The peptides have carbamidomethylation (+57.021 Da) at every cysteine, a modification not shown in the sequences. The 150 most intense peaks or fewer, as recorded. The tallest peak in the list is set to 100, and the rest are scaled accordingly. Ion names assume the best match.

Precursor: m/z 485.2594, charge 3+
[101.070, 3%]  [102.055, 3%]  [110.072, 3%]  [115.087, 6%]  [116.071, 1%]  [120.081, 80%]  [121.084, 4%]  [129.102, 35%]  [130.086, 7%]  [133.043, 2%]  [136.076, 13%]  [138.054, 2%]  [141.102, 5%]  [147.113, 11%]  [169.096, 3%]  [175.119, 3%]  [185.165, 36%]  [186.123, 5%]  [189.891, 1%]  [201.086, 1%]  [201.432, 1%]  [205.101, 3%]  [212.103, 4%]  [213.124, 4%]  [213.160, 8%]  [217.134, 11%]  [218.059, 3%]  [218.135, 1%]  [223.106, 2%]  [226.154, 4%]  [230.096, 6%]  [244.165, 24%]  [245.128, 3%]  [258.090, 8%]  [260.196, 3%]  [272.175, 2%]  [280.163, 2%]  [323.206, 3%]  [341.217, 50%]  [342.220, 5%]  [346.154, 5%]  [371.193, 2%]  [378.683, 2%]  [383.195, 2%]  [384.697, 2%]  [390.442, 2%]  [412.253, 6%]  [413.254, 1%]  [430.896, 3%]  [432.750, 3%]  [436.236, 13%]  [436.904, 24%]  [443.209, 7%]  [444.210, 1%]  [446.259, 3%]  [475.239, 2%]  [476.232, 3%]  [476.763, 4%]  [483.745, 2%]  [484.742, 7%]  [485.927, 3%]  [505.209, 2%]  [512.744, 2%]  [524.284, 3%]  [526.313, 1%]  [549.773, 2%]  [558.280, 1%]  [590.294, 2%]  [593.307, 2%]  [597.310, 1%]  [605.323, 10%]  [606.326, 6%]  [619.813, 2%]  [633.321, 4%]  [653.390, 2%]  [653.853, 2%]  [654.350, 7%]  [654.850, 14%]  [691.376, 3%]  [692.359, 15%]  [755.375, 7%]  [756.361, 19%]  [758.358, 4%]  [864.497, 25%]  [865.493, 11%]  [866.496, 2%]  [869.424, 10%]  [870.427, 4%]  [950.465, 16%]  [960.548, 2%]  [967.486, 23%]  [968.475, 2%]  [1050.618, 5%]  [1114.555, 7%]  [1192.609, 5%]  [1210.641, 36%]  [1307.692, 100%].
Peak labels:
147.113: y1 +K
244.165: y2 +P
341.217: y3 +P
412.253: y4 +A
864.497: y8
432.750: y8^2
605.323: y11^2 +CGK
653.853: y12^2 +P
436.236: y12^3
245.128: b2 +FP
129.102: y1-H2O
130.086: y1-NH3
226.154: y2-H2O
323.206: y3-H2O
217.134: a2
346.154: int CGK
443.209: int PCGK
524.284: int PNLQA
101.070: Q immonium
120.081: F immonium
133.043: C(cam) immonium
121.084: F immonium iso1
218.135: a2 iso1
342.220: y3 iso1
413.254: y4 iso1
444.210: int PCGK iso1
865.493: y8 iso1
866.496: y8 iso2
Candidates:
- FPCGKPNLQAPPK [99%]
Modified residues: only the fixed ones | Formula: C66H104N18O17S | Error: +1.1 ppm | Explained intensity: 40% | Backbone bonds with an ion: 7 of 12 | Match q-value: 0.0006 | Observed mass: 1452.756 Da | Stretches of unproven order: C3-K5, P6-Q9

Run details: Organism(s): Drosophila melanogaster. Sperm in LDS buffer with reducing agent, 1D SDS-PAGE, in-gel trypsin digestion; nano C18 EASY-spray column, 120 min acetonitrile gradient; Q Exactive, data-dependent Top 20 MS/MS. Sample conditions: strain: w1118; material: sperm from seminal vesicles; time: 7 days old; medium: cornmeal medium. Enzyme used for proteolysis: trypsin. Tandem mass spectra were obtained on Q Exactive.